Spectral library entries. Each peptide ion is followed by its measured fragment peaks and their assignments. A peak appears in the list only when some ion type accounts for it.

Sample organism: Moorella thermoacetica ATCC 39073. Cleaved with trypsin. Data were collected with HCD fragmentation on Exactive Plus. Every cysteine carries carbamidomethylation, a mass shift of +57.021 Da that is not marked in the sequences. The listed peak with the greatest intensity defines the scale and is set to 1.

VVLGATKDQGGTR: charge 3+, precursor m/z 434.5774
171.149 (1.00) <a2>
552.292 (0.62) <y11^2>
495.751 (0.59) <y10^2>
633.293 (0.42) <y6>
199.144 (0.42) <b2>
431.721 (0.26) <y8^2>
518.267 (0.25) <y5>
761.387 (0.18) <y7>
171.113 (0.17) <int(LG)>
175.119 (0.15) <y1>
467.241 (0.14) <y9^2>
862.435 (0.14) <y8>
543.286 (0.13) <y11-H2O^2>
381.198 (0.12) <y7^2>
390.208 (0.10) <y4>
230.150 (0.10) <int(TK)>
486.745 (0.09) <y10-H2O^2>
422.716 (0.06) <y8-H2O^2>
543.781 (0.06) <y11-NH3^2>
101.071 (0.06) <imm. Q>
242.149 (0.06) <int(LGA)>
212.139 (0.06) <int(TK-H2O)>
990.503 (0.06) <y10>
Reliability: firm